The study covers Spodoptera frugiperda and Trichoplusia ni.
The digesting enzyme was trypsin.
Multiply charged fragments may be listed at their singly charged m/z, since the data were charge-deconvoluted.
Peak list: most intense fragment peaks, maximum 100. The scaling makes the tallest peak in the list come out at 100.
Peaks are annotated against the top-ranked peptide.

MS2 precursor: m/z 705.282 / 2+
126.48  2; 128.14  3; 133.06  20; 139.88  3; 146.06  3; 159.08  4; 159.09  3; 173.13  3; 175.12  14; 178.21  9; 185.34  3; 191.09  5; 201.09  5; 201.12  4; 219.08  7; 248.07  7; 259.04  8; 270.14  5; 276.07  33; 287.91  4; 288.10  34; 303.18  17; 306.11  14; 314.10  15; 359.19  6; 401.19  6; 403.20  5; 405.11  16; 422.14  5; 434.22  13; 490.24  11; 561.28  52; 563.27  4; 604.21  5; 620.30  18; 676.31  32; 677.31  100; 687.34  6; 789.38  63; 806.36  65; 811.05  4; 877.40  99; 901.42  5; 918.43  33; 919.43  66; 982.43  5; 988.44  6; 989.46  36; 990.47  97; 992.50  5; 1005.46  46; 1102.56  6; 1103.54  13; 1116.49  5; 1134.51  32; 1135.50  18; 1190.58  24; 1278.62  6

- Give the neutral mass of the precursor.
  The calculation (m/z − 1.00728) × 2 returns 1408.549 Da.

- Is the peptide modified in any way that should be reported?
  The answer is yes: carbamidomethylation on C2.

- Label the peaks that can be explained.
  y1+	175.12
y3+	303.18
y4+	434.22
y5+	620.30
y6+	677.31
y7+	806.36
y8+	877.40
y9+	1005.46
y10+	1134.51
b2+	276.07
b3+	405.11
b5+	604.21
y9-NH3+	988.44
y10-H2O+	1116.49
a2+	248.07
internal AE	201.09
imm. W	159.09

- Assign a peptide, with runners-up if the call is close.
  DC[+57.0215]EQAEGWMGAR
Assignment confidence: 99%
Other possibilities: none

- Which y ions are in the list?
  y1, y3, y4, y5, y6, y7, y8, y9 and y10.

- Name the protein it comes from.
  Spectrin alpha chain isoform X1 (LOC113494614, A0A7E5VKL6, Trichoplusia ni), residues 1416 to 1427.